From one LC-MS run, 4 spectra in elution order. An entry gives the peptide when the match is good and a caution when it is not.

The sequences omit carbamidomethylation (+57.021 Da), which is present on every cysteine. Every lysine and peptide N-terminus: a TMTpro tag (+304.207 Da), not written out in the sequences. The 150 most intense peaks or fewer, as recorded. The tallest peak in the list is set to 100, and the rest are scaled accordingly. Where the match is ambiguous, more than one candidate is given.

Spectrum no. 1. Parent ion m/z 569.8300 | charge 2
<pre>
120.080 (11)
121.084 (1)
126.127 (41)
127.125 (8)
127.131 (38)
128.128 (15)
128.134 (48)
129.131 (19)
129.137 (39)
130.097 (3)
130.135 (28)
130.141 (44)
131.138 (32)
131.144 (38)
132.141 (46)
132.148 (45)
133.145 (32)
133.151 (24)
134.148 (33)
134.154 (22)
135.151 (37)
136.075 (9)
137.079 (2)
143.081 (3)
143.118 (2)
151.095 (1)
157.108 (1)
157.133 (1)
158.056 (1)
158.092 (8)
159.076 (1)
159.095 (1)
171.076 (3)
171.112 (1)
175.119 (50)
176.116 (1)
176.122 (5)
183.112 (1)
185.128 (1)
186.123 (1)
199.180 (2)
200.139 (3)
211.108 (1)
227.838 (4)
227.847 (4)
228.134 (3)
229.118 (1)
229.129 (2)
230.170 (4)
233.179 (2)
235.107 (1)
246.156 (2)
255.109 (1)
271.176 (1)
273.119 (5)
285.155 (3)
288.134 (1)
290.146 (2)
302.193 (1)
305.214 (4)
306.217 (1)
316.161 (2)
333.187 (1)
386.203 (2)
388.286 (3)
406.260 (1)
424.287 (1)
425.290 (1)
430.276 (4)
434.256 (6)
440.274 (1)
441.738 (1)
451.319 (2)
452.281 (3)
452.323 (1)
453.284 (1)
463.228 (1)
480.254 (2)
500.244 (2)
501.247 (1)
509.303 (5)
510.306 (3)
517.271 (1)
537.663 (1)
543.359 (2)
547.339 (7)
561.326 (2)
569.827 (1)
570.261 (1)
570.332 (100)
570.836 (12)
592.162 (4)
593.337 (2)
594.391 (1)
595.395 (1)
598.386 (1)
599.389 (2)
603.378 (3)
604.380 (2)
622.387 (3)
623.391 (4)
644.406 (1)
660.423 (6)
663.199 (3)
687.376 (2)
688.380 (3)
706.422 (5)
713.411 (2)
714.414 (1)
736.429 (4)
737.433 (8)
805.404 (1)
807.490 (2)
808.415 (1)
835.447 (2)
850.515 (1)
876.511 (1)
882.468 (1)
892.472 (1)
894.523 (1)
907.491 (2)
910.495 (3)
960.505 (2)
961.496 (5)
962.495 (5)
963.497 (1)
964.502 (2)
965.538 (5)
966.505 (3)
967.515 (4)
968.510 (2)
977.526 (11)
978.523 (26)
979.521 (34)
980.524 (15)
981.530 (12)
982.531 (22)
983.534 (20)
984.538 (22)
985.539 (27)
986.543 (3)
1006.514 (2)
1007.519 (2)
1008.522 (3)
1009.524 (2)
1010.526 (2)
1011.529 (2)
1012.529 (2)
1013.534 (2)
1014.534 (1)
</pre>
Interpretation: FGLNIDR (0.99)
Modifications: only the fixed ones; Precursor error: -1.1 ppm; Bond coverage: 6 of 6
Assignments:
175.119,y(1)
290.146,y(2)
517.271,y(4)
687.376,y(6)
452.281,b(1)
509.303,b(2)
622.387,b(3)
736.429,b(4)
157.108,y(1)-H2O
158.092,y(1)-NH3
273.119,y(2)-NH3
386.203,y(3)-NH3
500.244,y(4)-NH3
424.287,a(1)
594.391,a(3)
569.827,precursor^2
285.155,GLN internal
120.080,immonium F
305.214,intact tag
126.127,reporter ion
127.125,reporter ion
127.131,reporter ion
128.128,reporter ion
128.134,reporter ion
129.131,reporter ion
129.137,reporter ion
130.135,reporter ion
130.141,reporter ion
131.138,reporter ion
131.144,reporter ion
132.141,reporter ion
132.148,reporter ion
133.145,reporter ion
133.151,reporter ion
134.148,reporter ion
134.154,reporter ion
135.151,reporter ion
121.084,immonium F 13C
159.095,y(1)-NH3 13C
176.122,y(1) 13C
306.217,intact tag 13C
453.284,b(1) 13C
501.247,y(4)-NH3 13C
510.306,b(2) 13C
595.395,a(3) 13C

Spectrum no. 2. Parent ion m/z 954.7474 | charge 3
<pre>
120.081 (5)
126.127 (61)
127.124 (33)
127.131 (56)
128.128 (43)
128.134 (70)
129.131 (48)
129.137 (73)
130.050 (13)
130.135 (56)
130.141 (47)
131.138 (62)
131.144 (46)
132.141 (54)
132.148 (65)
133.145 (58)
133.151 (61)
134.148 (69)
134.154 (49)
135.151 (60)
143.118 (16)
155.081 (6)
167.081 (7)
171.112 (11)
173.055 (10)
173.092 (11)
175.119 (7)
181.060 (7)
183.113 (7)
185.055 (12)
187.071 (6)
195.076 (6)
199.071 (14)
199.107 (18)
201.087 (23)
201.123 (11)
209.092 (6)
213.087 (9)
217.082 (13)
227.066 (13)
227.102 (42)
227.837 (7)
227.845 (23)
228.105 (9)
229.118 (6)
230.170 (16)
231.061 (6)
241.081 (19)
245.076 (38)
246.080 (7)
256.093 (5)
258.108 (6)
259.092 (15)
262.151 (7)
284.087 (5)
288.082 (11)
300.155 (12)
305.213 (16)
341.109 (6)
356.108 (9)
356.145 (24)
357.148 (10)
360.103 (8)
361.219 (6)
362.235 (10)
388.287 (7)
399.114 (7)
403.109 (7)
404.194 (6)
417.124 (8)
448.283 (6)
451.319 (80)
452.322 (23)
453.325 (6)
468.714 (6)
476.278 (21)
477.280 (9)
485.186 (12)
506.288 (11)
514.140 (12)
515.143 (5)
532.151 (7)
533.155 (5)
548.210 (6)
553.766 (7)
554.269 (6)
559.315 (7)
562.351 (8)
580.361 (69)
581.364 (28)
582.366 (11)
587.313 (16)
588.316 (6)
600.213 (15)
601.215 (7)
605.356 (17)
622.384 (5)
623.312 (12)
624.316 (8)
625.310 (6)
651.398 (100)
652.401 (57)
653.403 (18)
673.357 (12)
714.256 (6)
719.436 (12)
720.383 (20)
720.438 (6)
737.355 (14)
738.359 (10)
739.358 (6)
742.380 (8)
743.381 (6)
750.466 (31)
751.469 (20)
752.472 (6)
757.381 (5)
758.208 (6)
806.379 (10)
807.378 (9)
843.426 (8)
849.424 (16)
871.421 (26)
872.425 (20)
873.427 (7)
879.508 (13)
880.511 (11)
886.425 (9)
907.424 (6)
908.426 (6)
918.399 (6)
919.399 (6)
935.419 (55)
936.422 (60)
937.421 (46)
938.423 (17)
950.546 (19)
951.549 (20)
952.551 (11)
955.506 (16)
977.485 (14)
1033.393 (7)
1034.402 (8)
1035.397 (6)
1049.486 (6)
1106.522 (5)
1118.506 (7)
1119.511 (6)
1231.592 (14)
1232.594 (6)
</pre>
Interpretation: NSVDEQEETVIS[Phospho]YEST[Phospho]PEVSR (0.35); alternatively NSVDEQEETVIS[Phospho]YES[Phospho]TPEVSR (0.20); alternatively NSVDEQEET[Phospho]VISYEST[Phospho]PEVSR (0.20); alternatively NSVDEQEET[Phospho]VISYES[Phospho]TPEVSR (0.10)
These differ only in where the modification sits.
Assignments for the first candidate:
175.119,y(1)
262.151,y(2)
361.219,y(3)
587.313,y(5)
506.288,b(2)
605.356,b(3)
720.383,b(4)
849.424,b(5)
977.485,b(6)
1106.522,b(7)
757.381,y(7)-H3PO4
886.425,y(8)-H3PO4
1049.486,y(9)-H3PO4
305.213,intact tag
126.127,reporter ion
127.124,reporter ion
127.131,reporter ion
128.128,reporter ion
128.134,reporter ion
129.131,reporter ion
129.137,reporter ion
130.135,reporter ion
130.141,reporter ion
131.138,reporter ion
131.144,reporter ion
132.141,reporter ion
132.148,reporter ion
133.145,reporter ion
133.151,reporter ion
134.148,reporter ion
134.154,reporter ion
135.151,reporter ion
588.316,y(5) 13C

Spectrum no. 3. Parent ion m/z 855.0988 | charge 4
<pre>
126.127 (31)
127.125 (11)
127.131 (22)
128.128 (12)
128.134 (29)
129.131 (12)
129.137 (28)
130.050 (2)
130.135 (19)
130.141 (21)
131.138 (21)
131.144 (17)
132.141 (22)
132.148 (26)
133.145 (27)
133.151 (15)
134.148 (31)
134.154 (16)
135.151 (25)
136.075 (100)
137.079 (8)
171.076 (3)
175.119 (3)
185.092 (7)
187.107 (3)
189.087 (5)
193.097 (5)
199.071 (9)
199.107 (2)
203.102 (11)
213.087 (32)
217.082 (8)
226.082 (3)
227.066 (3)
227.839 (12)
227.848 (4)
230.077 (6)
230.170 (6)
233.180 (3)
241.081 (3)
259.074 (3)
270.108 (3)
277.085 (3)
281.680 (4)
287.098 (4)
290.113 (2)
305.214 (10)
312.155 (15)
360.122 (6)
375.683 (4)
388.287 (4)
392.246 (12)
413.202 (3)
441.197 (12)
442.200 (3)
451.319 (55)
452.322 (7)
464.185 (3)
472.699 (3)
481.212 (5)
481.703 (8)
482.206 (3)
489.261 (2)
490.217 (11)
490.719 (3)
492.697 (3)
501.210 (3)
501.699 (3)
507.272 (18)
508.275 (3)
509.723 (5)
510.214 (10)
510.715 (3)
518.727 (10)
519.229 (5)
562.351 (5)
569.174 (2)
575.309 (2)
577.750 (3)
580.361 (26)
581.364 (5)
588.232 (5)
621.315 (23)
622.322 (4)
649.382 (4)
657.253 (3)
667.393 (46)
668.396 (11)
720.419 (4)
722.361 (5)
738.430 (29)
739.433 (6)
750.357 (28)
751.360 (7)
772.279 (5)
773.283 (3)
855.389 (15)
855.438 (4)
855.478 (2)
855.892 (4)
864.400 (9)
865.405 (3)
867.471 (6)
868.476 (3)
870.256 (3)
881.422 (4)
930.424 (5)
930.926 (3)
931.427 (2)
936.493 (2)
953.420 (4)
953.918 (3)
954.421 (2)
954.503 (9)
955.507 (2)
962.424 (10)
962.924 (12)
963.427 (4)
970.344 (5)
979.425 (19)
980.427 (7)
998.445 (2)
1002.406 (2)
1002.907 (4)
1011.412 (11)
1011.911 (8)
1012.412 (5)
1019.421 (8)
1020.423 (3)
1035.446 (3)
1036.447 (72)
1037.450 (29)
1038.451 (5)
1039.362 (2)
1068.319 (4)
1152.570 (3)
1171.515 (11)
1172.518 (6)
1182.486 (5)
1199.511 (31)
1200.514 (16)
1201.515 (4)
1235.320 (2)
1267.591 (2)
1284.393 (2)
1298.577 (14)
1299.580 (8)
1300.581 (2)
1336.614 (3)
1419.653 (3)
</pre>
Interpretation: SDNENDGYVPDVEM[Oxidation]S[Phospho]DS[Phospho]ESEASEK (0.90); alternatively SDNENDGYVPDVEM[Oxidation]S[Phospho]DSES[Phospho]EASEK (0.05)
These differ only in where the modification sits.
Modifications: oxidation on M14, phosphorylation on S15 and phosphorylation on S17; Precursor error: -0.0 ppm; Bond coverage: 15 of 23
Assignments for the first candidate:
451.319,y(1)
580.361,y(2)
667.393,y(3)
738.430,y(4)
867.471,y(5)
954.503,y(6)
392.246,b(1)
507.272,b(2)
621.315,b(3)
750.357,b(4)
864.400,b(5)
979.425,b(6)
1036.447,b(7)
1199.511,b(8)
1298.577,b(9)
562.351,y(2)-H2O
281.680,y(2)-H2O^2
649.382,y(3)-H2O
720.419,y(4)-H2O
936.493,y(6)-H2O
1152.570,y(8)-H3PO4
1267.591,y(9)-H3PO4
1011.412,y(15)-H3PO4^2
489.261,b(2)-H2O
1019.421,b(7)-NH3
1182.486,b(8)-NH3
722.361,a(4)
1171.515,a(8)
185.092,PD-CO internal
189.087,ES-CO internal
199.071,ES-H2O internal
213.087,PD internal
217.082,ES internal
230.077,DN internal
259.074,EM[Oxidation]-H2O internal
277.085,EM[Oxidation] internal
287.098,NDG internal
312.155,VPD internal
441.197,PDVE internal
588.232,PDVEM[Oxidation] internal
136.075,immonium Y
305.214,intact tag
126.127,reporter ion
127.125,reporter ion
127.131,reporter ion
128.128,reporter ion
128.134,reporter ion
129.131,reporter ion
129.137,reporter ion
130.135,reporter ion
130.141,reporter ion
131.138,reporter ion
131.144,reporter ion
132.141,reporter ion
132.148,reporter ion
133.145,reporter ion
133.151,reporter ion
134.148,reporter ion
134.154,reporter ion
135.151,reporter ion
137.079,immonium Y 13C
442.200,PDVE internal 13C
452.322,y(1) 13C
508.275,b(2) 13C
581.364,y(2) 13C
622.322,b(3) 13C
668.396,y(3) 13C
739.433,y(4) 13C
751.360,b(4) 13C
865.405,b(5) 13C
868.476,y(5) 13C
955.507,y(6) 13C
980.427,b(6) 13C
1011.911,y(15)-H3PO4^2 13C
1012.412,y(15)-H3PO4^2 13C2
1020.423,b(7)-NH3 13C
1037.450,b(7) 13C
1038.451,b(7) 13C2
1172.518,a(8) 13C
1200.514,b(8) 13C
1201.515,b(8) 13C2
1299.580,b(9) 13C
1300.581,b(9) 13C2

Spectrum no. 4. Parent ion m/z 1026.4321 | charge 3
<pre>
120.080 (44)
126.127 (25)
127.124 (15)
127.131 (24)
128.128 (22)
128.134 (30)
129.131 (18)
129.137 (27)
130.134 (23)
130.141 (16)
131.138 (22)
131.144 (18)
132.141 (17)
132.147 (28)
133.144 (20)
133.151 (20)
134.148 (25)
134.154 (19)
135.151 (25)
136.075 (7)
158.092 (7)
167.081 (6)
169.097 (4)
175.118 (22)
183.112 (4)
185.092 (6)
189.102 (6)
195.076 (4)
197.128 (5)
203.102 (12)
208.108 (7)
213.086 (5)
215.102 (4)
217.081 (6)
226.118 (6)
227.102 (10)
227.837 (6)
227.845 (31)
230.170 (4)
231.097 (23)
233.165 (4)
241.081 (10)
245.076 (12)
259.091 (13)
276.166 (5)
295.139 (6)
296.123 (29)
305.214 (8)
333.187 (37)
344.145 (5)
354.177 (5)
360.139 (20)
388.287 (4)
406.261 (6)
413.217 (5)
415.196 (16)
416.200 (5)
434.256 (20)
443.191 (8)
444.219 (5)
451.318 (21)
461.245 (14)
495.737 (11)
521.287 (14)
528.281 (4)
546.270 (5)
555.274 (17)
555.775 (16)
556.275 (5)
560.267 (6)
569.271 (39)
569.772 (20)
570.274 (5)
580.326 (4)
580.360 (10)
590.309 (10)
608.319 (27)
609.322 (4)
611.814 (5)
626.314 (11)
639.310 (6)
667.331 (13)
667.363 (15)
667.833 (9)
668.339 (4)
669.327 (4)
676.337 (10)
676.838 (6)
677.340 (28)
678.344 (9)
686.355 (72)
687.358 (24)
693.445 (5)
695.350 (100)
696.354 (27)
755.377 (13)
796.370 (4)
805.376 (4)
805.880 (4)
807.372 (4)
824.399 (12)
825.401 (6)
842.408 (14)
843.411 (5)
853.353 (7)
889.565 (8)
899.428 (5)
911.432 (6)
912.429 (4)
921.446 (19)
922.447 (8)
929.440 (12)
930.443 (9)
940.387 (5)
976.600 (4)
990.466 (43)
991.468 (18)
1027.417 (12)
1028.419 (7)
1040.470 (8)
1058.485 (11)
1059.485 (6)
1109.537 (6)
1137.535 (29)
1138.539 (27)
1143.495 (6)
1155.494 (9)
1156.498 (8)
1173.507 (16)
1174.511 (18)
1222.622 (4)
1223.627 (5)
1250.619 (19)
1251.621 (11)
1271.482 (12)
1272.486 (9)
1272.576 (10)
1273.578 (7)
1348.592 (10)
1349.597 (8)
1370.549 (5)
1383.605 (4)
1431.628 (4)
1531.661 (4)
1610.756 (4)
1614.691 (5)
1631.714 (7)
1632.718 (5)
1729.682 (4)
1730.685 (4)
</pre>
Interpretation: ESSSPES[Phospho]FITEEVDESSS[Phospho]PQQGTR (0.98)
Modifications: phosphorylation on S7 and phosphorylation on S18; Precursor error: -0.5 ppm; Bond coverage: 15 of 23
Assignments:
175.118,y(1)
276.166,y(2)
333.187,y(3)
461.245,y(4)
686.355,y(6)
853.353,y(7)
940.387,y(8)
1271.482,y(11)
1370.549,y(12)
1729.682,y(15)
434.256,b(1)
521.287,b(2)
608.319,b(3)
695.350,b(4)
921.446,b(6)
1348.592,b(9)
158.092,y(1)-NH3
444.219,y(4)-NH3
669.327,y(6)-NH3
755.377,y(7)-H3PO4
842.408,y(8)-H3PO4
929.440,y(9)-H3PO4
1058.485,y(10)-H3PO4
1173.507,y(11)-H3PO4
1272.576,y(12)-H3PO4
1631.714,y(15)-H3PO4
590.309,b(3)-H2O
677.340,b(4)-H2O
990.466,b(7)-H3PO4
1137.535,b(8)-H3PO4
1250.619,b(9)-H3PO4
1431.628,b(10)-H2O
406.261,a(1)
580.326,a(3)
167.081,SP-H2O internal
185.092,SP internal
203.102,TE-CO internal
213.086,TE-H2O internal
215.102,VD internal
217.081,ES internal
226.118,PQ internal
227.102,PE internal
231.097,TE internal
241.081,EE-H2O internal
245.076,DE internal
259.091,EE internal
344.145,EVD internal
354.177,PQQ internal
360.139,TEE internal
120.080,immonium F
305.214,intact tag
126.127,reporter ion
127.124,reporter ion
127.131,reporter ion
128.128,reporter ion
128.134,reporter ion
129.131,reporter ion
129.137,reporter ion
130.134,reporter ion
130.141,reporter ion
131.138,reporter ion
131.144,reporter ion
132.141,reporter ion
132.147,reporter ion
133.144,reporter ion
133.151,reporter ion
134.148,reporter ion
134.154,reporter ion
135.151,reporter ion
609.322,b(3) 13C
678.344,b(4)-H2O 13C
687.358,y(6) 13C
696.354,b(4) 13C
843.411,y(8)-H3PO4 13C
922.447,b(6) 13C
930.443,y(9)-H3PO4 13C
991.468,b(7)-H3PO4 13C
1059.485,y(10)-H3PO4 13C
1138.539,b(8)-H3PO4 13C
1174.511,y(11)-H3PO4 13C
1251.621,b(9)-H3PO4 13C
1272.486,y(11) 13C
1273.578,y(12)-H3PO4 13C
1349.597,b(9) 13C
1632.718,y(15)-H3PO4 13C
1730.685,y(15) 13C

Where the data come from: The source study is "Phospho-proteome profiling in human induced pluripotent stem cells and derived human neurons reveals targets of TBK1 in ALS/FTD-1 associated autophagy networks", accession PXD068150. The specimen is from Homo sapiens. The proteins were cleaved with trypsin. These are HCD spectra.